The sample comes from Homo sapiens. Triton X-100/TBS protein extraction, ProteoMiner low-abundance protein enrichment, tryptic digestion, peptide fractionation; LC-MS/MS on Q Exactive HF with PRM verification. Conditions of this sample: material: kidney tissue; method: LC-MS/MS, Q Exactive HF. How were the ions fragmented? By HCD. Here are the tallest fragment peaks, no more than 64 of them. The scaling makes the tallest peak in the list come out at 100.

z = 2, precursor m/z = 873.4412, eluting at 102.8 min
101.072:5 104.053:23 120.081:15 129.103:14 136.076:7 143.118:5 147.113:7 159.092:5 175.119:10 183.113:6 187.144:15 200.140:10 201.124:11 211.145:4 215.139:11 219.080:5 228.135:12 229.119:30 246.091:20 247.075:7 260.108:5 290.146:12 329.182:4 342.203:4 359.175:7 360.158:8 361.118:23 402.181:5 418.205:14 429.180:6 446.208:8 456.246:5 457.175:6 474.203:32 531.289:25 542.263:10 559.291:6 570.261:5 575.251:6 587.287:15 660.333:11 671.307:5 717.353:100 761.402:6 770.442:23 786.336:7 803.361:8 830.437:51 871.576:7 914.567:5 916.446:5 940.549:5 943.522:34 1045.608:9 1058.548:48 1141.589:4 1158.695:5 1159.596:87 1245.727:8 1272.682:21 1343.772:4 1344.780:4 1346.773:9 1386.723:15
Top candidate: IDMNLTDLLGELQRD
Match probability: 0.99
PTMs: none
Calculated monoisotopic mass: 1744.8665 Da
Mass error: +0.7 ppm
Intensity explained: 79%
Stretches of unproven order: I1-D2, R14-D15
Peak identities: y6 at 717.353, y10 at 1159.596, y7 at 830.437, y9 at 1058.548, y8 at 943.522, b4 at 474.203, b2 at 229.119, y4 at 531.289, M immonium at 104.053, internal-DMN at 361.118, y11 at 1272.682, internal-MN at 246.091, b5 at 587.287, y12 at 1386.723, internal-LT-CO at 187.144, y3 at 418.205, internal-NL at 228.135, y2 at 290.146, internal-LT at 215.139, a2 at 201.124, y5 at 660.333, internal-NL-CO at 200.140, b7 at 803.361, a4 at 446.208, b3 at 360.158, internal-MNL at 359.175, internal-DM at 247.075, b7-NH3 at 786.336, b4-NH3 at 457.175, a5 at 559.291, b8 at 916.446, Q immonium at 101.072, b5-NH3 at 570.261, b6-NH3 at 671.307, internal-DM-CO at 219.080, internal-DLL at 342.203, y10-H2O at 1141.589, internal-NLT at 329.182